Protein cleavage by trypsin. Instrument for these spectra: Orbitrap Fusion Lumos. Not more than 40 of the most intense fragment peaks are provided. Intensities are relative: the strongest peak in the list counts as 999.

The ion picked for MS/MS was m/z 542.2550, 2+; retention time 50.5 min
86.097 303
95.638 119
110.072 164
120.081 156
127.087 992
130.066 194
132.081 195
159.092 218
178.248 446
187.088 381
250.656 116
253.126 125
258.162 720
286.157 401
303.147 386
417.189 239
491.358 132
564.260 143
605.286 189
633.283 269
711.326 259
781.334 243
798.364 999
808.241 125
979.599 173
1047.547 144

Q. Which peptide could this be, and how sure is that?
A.
* VWSFFNHF: confident, 99%

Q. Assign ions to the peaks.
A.
- immonium H, 110.072
- immonium F, 120.081
- immonium W, 159.092
- a2, 258.162
- b2, 286.157
- y2, 303.147
- y3, 417.189
- y4, 564.260
- y5, 711.326
- y6-NH3, 781.334
- y6, 798.364